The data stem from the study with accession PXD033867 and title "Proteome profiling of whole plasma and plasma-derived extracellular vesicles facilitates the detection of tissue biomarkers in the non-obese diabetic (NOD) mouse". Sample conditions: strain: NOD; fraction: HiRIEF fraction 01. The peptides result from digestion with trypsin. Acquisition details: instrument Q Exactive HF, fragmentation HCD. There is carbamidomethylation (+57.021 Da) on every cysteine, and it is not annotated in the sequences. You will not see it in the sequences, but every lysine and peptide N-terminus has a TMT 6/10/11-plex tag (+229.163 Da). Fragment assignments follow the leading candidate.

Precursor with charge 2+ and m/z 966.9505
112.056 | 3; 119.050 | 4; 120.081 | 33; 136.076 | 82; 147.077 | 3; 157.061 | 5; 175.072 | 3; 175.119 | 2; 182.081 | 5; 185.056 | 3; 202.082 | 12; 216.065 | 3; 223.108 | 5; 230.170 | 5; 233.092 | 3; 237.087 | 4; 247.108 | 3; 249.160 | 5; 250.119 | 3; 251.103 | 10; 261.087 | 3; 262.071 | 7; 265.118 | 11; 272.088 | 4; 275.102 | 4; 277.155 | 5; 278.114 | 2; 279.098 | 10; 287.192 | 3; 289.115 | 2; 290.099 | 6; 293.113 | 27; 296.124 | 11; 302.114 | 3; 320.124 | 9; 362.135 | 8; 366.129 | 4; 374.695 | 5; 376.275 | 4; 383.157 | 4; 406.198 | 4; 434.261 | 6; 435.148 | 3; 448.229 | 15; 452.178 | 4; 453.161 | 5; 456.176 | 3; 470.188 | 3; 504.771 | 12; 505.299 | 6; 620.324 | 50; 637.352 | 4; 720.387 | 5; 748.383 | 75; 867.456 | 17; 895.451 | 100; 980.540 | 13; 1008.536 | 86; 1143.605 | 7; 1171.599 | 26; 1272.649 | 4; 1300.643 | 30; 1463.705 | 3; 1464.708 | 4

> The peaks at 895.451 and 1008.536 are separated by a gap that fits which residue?
The gap is 113.085, which matches leucine or isoleucine (L/I), residue mass 113.084.

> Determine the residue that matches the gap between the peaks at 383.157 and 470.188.
Here the gap is 87.031, a match for serine (S) with its residue mass of 87.032.

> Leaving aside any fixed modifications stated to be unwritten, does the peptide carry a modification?
The answer is no.

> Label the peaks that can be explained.
182.08 [y1]; 296.12 [y2]; 383.16 [y3]; 470.19 [y4]; 287.19 [b1]; 434.26 [b2]; 505.30 [b3]; 620.32 [b4]; 748.38 [b5]; 895.45 [b6]; 1008.54 [b7]; 1171.60 [b8]; 1300.64 [b9]; 1463.71 [b10]; 278.11 [y2-18]; 279.10 [y2-17]; 366.13 [y3-17]; 452.18 [y4-18]; 453.16 [y4-17]; 720.39 [a5]; 867.46 [a6]; 980.54 [a7]; 1143.61 [a8]; 1272.65 [a9]; 147.08 [internal SS-28]; 157.06 [internal SS-18]; 175.07 [internal SS]; 202.08 [internal SN]; 223.11 [internal YS-28]; 233.09 [internal YS-18]; 249.16 [internal LY-28]; 251.10 [internal YS]; 265.12 [internal YE-28]; 275.10 [internal YE-18]; 277.16 [internal LY]; 289.12 [internal SSN]; 293.11 [internal YE]; 406.20 [internal LYE]; 456.18 [internal YEY]; 120.08 [imm F]; 136.08 [imm Y]; 230.17 [intact tag]; 1464.71 [b10 M+1]

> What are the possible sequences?
GFADQFLYEYSSNY
Probability correct: 99%

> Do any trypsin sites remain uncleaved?
Count: 0.

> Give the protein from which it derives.
Vitamin D-binding protein (Gc, P21614), residues 154 to 167.

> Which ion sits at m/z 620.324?
That peak, m/z 620.324, is b4: the first 4 residues (GFAD), charge 1+.

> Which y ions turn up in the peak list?
y1, y2, y3 and y4.